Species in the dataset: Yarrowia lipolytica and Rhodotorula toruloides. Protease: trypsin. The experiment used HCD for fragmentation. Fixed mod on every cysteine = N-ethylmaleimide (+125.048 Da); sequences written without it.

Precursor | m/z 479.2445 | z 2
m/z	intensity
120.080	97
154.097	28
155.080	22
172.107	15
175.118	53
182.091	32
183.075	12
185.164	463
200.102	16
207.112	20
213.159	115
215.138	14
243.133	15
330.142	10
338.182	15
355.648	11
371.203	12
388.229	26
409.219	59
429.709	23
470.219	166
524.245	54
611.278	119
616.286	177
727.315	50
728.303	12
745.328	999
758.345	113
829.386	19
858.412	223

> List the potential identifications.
{"VIECNVR": "high"}

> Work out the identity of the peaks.
175.118 is y1+ | 388.229 is y3+ | 616.286 is y4+ | 745.328 is y5+ | 858.412 is y6+ | 429.709 is y6++ | 213.159 is b2+ | 371.203 is y3-NH3+ | 727.315 is y5-H2O+ | 728.303 is y5-NH3+ | 185.164 is a2+ | 215.138 is int IE-CO | 243.133 is int IE

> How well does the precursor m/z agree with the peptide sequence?
Calculated m/z 479.2448 implies an error of -0.5 ppm.

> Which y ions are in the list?
y1, y3, y4, y5 and y6.